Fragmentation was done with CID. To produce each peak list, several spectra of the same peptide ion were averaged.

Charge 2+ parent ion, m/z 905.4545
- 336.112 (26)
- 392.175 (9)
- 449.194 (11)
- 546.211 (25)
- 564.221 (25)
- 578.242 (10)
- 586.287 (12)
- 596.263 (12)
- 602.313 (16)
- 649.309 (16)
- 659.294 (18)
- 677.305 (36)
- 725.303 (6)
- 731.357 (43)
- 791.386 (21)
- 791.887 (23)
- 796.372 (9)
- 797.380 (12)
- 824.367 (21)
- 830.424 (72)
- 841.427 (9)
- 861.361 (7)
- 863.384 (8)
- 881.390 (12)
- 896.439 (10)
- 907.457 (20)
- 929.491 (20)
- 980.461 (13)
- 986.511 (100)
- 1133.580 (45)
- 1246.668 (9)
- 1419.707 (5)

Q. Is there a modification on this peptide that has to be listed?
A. No modifications to list.

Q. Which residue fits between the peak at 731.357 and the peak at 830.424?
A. The gap amounts to 99.067; the matching residue is valine (V) at residue mass 99.068.

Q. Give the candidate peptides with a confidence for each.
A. EVYGDLFGVVENELAR
Confidence in the match: 0.99

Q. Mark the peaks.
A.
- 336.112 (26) int YGD
- 392.175 (9) b_3
- 449.194 (11) b_4
- 546.211 (25) b_5-H2O
- 564.221 (25) b_5
- 578.242 (10) none
- 586.287 (12) none
- 596.263 (12) none
- 602.313 (16) y_5
- 649.309 (16) a_6
- 659.294 (18) b_6-H2O
- 677.305 (36) b_6
- 725.303 (6) none
- 731.357 (43) y_6
- 791.386 (21) y_14++
- 791.887 (23) y_14++ isotope
- 796.372 (9) a_7
- 797.380 (12) none
- 824.367 (21) b_7
- 830.424 (72) y_7
- 841.427 (9) none
- 861.361 (7) none
- 863.384 (8) b_8-H2O
- 881.390 (12) b_8
- 896.439 (10) parent-H2O++
- 907.457 (20) none
- 929.491 (20) y_8
- 980.461 (13) b_9
- 986.511 (100) y_9
- 1133.580 (45) y_10
- 1246.668 (9) y_11
- 1419.707 (5) none

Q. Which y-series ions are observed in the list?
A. y5, y6, y7, y8, y9, y10, y11 and y14.

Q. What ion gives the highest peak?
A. At m/z 986.511 the ion is y_9, which denotes the last 9 residues (GVVENELAR), charge 1+.